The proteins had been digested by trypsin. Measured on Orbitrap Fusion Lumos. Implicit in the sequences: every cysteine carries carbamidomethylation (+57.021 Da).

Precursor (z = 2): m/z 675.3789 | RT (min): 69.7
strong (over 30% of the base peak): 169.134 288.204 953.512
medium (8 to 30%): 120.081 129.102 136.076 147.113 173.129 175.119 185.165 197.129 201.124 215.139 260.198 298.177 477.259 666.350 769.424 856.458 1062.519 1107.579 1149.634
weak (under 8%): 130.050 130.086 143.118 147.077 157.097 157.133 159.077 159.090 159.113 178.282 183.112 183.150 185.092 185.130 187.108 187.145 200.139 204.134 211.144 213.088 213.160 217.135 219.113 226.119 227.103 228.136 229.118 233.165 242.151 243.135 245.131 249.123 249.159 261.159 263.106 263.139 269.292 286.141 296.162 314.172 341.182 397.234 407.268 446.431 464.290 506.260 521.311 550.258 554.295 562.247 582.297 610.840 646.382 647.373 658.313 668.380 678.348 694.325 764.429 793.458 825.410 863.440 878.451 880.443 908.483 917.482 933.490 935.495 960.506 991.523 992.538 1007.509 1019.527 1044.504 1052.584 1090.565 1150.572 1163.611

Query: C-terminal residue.
That is lysine (K).

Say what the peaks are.
147.11 = y(1), 260.20 = y(2), 407.27 = y(3), 464.29 = y(4), 521.31 = y(5), 668.38 = y(6), 769.42 = y(7), 856.46 = y(8), 953.51 = y(9), 477.26 = y(9)^2+, 1052.58 = y(10), 1149.63 = y(11), 201.12 = b(2), 298.18 = b(3), 1090.57 = b(11), 129.10 = y(1)-H2O, 130.09 = y(1)-NH3, 935.50 = y(9)-H2O, 183.11 = b(2)-H2O, 173.13 = a(2), 286.14 = PST internal, 120.08 = imm(F)

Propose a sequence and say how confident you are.
* SLPVPSTFGGFLK: high, 99%